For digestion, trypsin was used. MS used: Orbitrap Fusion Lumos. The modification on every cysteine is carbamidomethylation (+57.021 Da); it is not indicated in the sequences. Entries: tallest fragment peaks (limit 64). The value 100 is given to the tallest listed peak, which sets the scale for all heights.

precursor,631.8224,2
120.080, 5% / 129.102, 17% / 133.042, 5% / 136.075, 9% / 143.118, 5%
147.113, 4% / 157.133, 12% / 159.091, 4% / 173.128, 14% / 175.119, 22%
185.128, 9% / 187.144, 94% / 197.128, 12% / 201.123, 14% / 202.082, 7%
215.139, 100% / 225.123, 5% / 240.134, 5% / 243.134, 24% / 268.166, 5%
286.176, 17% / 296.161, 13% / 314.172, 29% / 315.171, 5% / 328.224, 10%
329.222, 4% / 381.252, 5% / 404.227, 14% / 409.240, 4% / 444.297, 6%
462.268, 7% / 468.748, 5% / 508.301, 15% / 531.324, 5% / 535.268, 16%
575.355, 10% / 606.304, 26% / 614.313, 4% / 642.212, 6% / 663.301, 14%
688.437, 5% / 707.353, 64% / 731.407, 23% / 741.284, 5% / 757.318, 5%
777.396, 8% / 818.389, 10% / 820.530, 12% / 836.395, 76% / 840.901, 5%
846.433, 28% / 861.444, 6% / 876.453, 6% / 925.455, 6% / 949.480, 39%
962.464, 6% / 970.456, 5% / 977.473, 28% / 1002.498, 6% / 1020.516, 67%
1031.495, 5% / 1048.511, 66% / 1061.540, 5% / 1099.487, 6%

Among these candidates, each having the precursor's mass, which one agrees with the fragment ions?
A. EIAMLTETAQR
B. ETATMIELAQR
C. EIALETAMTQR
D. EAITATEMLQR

EIALETAMTQR, candidate C.

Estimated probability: 99%
Peak labels:
int IA-CO	157.133
y1	175.119
int IA	185.128
a2	215.139
b2-H2O	225.123
b2	243.134
a3	286.176
b3-H2O	296.161
b3	314.172
y3	404.227
y4	535.268
y5	606.304
y6	707.353
y7-H2O	818.389
y7	836.395
y8	949.480
y9-H2O	1002.498
y9	1020.516